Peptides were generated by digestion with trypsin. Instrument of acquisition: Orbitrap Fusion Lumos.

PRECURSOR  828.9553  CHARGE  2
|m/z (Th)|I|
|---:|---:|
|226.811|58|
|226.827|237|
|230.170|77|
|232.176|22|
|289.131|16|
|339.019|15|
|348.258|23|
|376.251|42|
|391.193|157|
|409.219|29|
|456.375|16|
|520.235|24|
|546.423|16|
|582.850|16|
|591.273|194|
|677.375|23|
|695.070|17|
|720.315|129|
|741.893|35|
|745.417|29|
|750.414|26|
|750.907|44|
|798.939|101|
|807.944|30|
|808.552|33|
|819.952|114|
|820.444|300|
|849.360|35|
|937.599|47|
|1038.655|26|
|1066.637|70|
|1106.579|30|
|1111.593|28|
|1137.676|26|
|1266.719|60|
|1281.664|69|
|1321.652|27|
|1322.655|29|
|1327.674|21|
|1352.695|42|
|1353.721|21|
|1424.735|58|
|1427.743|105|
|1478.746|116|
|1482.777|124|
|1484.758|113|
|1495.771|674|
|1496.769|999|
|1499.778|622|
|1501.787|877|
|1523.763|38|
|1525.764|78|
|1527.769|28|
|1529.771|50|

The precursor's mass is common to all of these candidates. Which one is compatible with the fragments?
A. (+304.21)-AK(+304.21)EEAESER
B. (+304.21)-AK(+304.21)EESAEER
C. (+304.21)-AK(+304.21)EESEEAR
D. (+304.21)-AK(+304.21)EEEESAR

A fits best. How many b and y ions does each candidate match? 14 for A, 11 for B, 10 for C and 10 for D.

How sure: 99%
Assigned peaks: 391.193 y3; 520.235 y4; 591.273 y5; 720.315 y6; 849.360 y7; 1281.664 y8; 376.251 b1; 808.552 b2; 937.599 b3; 1066.637 b4; 1137.676 b5; 1266.719 b6; 677.375 b7++; 741.893 b8++; 348.258 a1; 819.952 prec-H2O++; 820.444 prec-NH3++